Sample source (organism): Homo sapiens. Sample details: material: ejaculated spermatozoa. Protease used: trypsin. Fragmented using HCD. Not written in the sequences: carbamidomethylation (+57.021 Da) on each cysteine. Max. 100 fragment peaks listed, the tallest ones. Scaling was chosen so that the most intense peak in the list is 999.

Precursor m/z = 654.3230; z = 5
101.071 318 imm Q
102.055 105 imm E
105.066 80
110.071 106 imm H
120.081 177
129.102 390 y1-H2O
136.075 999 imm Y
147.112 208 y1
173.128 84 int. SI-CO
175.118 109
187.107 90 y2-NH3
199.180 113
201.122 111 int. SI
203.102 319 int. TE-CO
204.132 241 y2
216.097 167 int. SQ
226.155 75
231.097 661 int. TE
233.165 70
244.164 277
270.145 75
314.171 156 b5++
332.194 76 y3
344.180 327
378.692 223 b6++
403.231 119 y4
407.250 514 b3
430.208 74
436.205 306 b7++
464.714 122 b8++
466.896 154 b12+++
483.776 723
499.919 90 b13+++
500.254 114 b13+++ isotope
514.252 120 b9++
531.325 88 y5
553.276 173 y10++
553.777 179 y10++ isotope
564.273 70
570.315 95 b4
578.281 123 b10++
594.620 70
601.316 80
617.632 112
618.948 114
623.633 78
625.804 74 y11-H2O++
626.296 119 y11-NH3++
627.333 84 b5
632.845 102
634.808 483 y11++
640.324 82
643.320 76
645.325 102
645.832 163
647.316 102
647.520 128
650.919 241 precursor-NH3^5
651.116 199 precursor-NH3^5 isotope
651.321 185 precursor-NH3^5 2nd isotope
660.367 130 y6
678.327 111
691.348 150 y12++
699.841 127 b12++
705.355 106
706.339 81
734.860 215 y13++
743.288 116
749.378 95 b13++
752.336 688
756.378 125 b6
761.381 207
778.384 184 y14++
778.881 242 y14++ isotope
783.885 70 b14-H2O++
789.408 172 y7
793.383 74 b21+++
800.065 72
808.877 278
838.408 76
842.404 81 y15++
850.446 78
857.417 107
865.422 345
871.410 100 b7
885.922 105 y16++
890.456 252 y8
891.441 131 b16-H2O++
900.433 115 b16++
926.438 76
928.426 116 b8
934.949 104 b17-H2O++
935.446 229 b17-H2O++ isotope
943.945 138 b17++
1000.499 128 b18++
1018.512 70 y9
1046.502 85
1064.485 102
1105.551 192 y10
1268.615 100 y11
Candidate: RLHYGEN[Deamidated]GVQKDVSQSSIYSQTEEKAQGK 99%
Calculated monoisotopic mass: 3266.5804 Da
Precursor error: -0.5 ppm
Cleavages seen: 25 of 28
Protein: Semenogelin-1 (SEMG1, P04279)